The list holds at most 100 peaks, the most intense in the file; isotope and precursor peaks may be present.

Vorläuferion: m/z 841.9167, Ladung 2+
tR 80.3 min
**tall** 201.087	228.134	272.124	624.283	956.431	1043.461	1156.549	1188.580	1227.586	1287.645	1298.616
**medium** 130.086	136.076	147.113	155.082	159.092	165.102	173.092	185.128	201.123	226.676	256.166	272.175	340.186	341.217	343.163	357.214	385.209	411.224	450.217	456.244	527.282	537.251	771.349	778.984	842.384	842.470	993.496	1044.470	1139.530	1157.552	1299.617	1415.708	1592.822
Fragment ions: 130.086 is y1-NH3 | 147.113 is y1 | 173.092 is a2 | 185.128 is int AL | 201.087 is b2 | 201.123 is int LS | 256.166 is int ALA | 272.124 is b3 | 357.214 is a4 | 385.209 is b4 | 450.217 is y4 | 456.244 is b5 | 527.282 is b6 | 537.251 is y5 | 624.283 is y6 | 771.349 is y7 | 956.431 is y9 | 1043.461 is y10 | 1044.470 is y10 iso1 | 1139.530 is y11-NH3 | 1156.549 is y11 | 1157.552 is y11 iso1 | 1227.586 is y12 | 1298.616 is y13 | 1299.617 is y13 iso1
Candidate: AEALAALSNAFSSSSEK [firm, 99%]
Modifications: none | Molecular formula: C71H115N19O28 | Calculated monoisotopic mass: 1681.8159 Da | Precursor mass error: +1.8 ppm | Backbone bonds with an ion: 12 of 16 | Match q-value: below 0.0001 | Source protein: Villin-2 (KK1_006290, A0A151U2W9) | Protein positions: 756-772 | Observed mass: 1681.819 Da | Order taken from the database: A1-E2, N9-A10, S14-E16

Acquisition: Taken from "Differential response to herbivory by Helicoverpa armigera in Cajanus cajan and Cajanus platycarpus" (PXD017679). The biological material was derived from Cajanus cajan. Sample details: material: leaf. Proteins were digested with trypsin. Measured on Q Exactive HF.